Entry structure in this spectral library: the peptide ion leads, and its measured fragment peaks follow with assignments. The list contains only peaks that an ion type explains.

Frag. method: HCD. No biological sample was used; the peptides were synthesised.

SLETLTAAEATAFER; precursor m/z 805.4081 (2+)
173.128	117	a_2
175.119	40	y_1
201.123	159	b_2
304.162	39	y_2
330.165	126	b_3
413.203	173	b_4-H2O
431.214	191	b_4
451.230	101	y_3
516.302	79	a_5
522.267	147	y_4
526.287	247	b_5-H2O
544.298	126	b_5
623.315	165	y_5
627.334	115	b_6-H2O
645.345	126	b_6
694.352	272	y_6
698.373	144	b_7-H2O
716.383	64	b_7
769.410	89	b_8-H2O
787.417	80	b_8
796.402	265	precursor-H2O^2
823.394	378	y_7
894.432	723	y_8
898.450	40	b_9-H2O
916.460	47	b_9
965.468	601	y_9
1066.516	999	y_10
1179.600	201	y_11
1280.648	184	y_12
1409.693	57	y_13
Match confidence: 99%

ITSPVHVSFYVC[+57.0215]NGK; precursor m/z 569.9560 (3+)
129.102	30	y_1-H2O
187.144	166	a_2
197.128	45	b_2-H2O
215.139	249	b_2
284.159	46	b_3-H2O
478.214	32	y_4
563.955	204	precursor-H2O^3
577.276	34	y_5
703.843	158	y_12^2
738.358	49	y_13-H2O^2
738.852	65	y_13-NH3^2
740.349	32	y_6
747.364	999	y_13^2
797.888	506	y_14^2
974.444	40	y_8
Match confidence: 99%

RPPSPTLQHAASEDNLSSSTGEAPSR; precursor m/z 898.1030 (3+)
359.203	154	y_3
430.240	116	y_4
507.778	146	b_9^2
543.296	297	b_10^2
578.815	267	b_11^2
616.304	76	y_6
622.329	87	b_12^2
677.847	46	b_13-H2O^2
686.854	104	b_13^2
717.353	50	y_7
744.365	204	b_14^2
801.388	261	b_15^2
804.387	84	y_8
857.929	456	b_16^2
877.489	102	b_8
891.417	168	y_9
892.100	381	precursor-H2O^3
892.430	999	precursor-NH3^3
901.444	149	b_17^2
901.945	188	b_17^2 iso1
908.411	55	y_18^2
944.962	87	b_18^2
978.448	377	y_10
1029.997	47	b_20-H2O^2
1091.534	66	y_11
1132.032	122	b_22^2
1167.550	125	b_23^2
1205.576	94	y_12
1320.599	67	y_13
1449.643	57	y_14
1536.677	79	y_15
1607.708	73	y_16
Match confidence: 98%